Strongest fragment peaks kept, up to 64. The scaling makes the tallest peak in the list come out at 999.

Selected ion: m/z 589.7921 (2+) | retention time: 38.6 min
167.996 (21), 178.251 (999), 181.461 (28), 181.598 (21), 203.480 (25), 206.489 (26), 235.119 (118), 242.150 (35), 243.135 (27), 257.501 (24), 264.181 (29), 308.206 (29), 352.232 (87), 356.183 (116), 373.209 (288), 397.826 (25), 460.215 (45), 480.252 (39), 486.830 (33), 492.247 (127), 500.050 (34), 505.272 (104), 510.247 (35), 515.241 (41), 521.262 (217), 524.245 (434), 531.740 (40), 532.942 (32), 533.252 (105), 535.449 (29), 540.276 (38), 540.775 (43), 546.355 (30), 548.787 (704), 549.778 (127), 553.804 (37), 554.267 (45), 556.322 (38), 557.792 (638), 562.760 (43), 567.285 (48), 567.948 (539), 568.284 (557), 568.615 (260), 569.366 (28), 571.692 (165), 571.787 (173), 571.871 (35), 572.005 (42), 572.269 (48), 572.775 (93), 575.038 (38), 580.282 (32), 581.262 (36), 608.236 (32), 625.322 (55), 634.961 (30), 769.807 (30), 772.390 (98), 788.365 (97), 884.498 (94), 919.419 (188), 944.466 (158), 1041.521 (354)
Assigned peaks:
  235.119 b(2)
  242.150 y(2)-H2O
  243.135 y(2)-NH3
  373.209 b(3)-H2O
  460.215 b(7) 2+
  515.241 b(8)-H2O 2+
  521.262 y(8) 2+
  524.245 b(8) 2+
  554.267 y(4)
  557.792 precursor-CH4SO 2+
  625.322 b(5)
  772.390 b(6)
  788.365 y(6)
  919.419 b(7)
  944.466 y(7)
  1041.521 y(8)
Candidate peptides:
  HPRAYFM[Oxidation]QL (99%)
Chemical formula: C54H79N15O13S | Share of listed intensity explained: 35% | Source protein: DNA-directed RNA polymerase III subunit RPC10 (POLR3K, Q9Y2Y1) | Taxon: Homo sapiens | Measured neutral mass: 1177.570 Da

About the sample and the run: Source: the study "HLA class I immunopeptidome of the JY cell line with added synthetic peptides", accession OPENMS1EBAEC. Taxon: Homo sapiens. Experimental condition: strain: JY cell line. Keep in mind that nobody digested this sample with a protease before measuring it. The fragments were produced by CID.